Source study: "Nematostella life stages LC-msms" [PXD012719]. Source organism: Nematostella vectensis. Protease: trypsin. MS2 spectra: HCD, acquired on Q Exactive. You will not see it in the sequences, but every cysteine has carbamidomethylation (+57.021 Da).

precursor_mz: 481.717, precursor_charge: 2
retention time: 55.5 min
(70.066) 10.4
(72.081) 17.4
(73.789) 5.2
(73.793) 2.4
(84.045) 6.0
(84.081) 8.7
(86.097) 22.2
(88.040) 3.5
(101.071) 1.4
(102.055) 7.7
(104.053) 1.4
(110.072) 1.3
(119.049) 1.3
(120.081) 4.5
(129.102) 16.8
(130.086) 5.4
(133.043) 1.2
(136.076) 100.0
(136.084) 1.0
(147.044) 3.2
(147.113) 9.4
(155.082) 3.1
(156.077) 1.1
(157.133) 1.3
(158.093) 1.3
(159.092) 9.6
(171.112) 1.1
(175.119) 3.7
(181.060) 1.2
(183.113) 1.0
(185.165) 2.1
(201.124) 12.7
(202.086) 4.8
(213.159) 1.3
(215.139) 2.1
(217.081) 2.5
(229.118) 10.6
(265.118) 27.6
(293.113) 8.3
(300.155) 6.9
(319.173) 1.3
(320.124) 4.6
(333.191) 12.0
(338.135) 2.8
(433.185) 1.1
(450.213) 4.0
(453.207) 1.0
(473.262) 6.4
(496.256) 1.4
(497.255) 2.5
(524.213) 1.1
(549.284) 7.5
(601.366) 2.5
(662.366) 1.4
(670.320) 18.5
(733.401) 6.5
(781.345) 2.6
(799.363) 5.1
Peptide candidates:
1. YESSYWK	98%
Mods: none | Chemical formula: C46H59N9O14 | Bond coverage: 5 of 6 | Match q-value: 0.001 | From protein: Fibrinogen C-terminal domain-containing protein (NEMVEDRAFT_v1g248548, A7T1U4) | Residues: 435-441 | Species: Nematostella vectensis | Neutral mass: 961.419 Da | Order not shown by the fragments: none
Assignments: y1 = 147.113, y2 = 333.191, y3 = 496.256, y5 = 670.320, y6 = 799.363, b2 = 293.113, y1-H2O = 129.102, y1-NH3 = 130.086, y6-H2O = 781.345, a2 = 265.118, internal ES = 217.081, internal SSY-H2O = 320.124, internal SSY = 338.135, internal SSYW = 524.213, imm E-H2O = 84.045, imm K-NH3 = 84.081, imm E = 102.055, imm Y = 136.076, imm W = 159.092